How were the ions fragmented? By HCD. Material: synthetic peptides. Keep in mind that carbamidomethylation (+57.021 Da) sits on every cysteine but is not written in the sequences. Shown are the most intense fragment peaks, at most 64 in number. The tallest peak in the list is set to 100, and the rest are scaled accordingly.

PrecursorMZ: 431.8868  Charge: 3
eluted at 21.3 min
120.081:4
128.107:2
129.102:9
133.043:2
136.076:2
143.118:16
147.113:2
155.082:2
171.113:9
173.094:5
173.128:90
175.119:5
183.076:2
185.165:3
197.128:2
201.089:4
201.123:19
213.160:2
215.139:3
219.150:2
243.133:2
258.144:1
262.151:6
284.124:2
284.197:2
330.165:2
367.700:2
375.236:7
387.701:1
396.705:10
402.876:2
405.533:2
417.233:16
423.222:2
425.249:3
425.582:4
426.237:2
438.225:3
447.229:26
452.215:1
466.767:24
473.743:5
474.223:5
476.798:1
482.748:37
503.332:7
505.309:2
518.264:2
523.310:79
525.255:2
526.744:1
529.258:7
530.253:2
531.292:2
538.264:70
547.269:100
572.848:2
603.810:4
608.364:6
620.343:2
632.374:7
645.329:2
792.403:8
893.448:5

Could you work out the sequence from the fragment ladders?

Given a precursor m/z of 431.8868 and a charge of 3+, the neutral mass equals 1292.639 Da.

Reading from the C-terminal end, the y series starts at water plus a proton (19.018):
y1 175.119: +156.101 = R
y2 262.151: +87.032 = S
y3 375.236: +113.085 = L/I
y4 503.332: +128.096 = K
y5 632.374: +129.042 = E
y6 792.403: +160.029 = C(+57.02)
y7 893.448: +101.045 = T
Final y -> MH+: 400.20 = a gap, not read here

b ladder, starting at 1.007 for a proton, read from the N-terminus:
b2 201.123: +200.116 = a gap that may be L/I + S, or T + V (this step gives no order)
b3 330.165: +129.042 = E

Between the cleavages of b 330.165 and y 893.448, by the precursor mass: 71.04 = A

From these steps alone: {200.116}EATCEKLSR. Any L could be I.

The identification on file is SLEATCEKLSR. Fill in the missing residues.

200.116 Da is SL, whose residues add up to 200.116.
Calculated mass 1292.639 Da; observed 1292.639 Da.

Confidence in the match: 0.99
Peak assignments: 133.04 immonium C(cam), 155.08 int. AT-18, 173.09 int. AT, 173.13 a(2), 175.12 y(1), 183.08 int. EA-18, 201.09 int. EA, 201.12 b(2), 215.14 int. LE-28, 243.13 int. LE, 258.14 int. EK, 262.15 y(2), 330.17 b(3), 375.24 y(3), 387.70 y(6)-18^2+, 396.71 y(6)^2+, 402.88 y(10)^3+, 438.23 y(7)-18^2+, 447.23 y(7)^2+, 473.74 y(8)-18^2+, 482.75 y(8)^2+, 503.33 y(4), 538.26 y(9)-18^2+, 547.27 y(9)^2+, 603.81 y(10)^2+, 632.37 y(5), 792.40 y(6), 893.45 y(7)